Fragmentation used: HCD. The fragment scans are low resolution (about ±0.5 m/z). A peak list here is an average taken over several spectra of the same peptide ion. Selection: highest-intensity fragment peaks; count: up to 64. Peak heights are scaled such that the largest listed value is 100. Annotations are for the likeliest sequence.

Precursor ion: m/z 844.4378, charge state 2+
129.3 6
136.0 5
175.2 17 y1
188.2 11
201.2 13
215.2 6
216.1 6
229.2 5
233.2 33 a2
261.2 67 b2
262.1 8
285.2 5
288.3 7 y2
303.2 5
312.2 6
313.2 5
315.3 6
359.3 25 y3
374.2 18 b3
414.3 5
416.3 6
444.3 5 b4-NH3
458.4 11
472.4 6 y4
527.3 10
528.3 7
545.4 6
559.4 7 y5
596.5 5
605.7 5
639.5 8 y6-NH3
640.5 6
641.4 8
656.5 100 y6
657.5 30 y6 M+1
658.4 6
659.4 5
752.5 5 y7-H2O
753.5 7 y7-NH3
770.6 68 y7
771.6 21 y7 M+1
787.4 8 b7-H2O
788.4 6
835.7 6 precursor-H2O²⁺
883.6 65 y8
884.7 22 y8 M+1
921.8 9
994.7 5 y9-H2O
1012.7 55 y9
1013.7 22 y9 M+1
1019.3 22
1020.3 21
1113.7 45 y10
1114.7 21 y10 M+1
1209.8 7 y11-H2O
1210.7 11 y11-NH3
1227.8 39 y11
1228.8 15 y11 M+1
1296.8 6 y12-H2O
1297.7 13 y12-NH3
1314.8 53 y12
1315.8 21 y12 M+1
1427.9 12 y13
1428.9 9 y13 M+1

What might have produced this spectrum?
MELSNTELNPSIALR [very high]

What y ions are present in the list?
y1, y2, y3, y4, y5, y6, y7, y8, y9, y10, y11, y12 and y13.

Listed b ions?
b2 and b3.

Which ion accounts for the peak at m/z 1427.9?
m/z 1427.9 is labelled y13, which refers to the last 13 residues (LSNTELNPSIALR), charge 1+.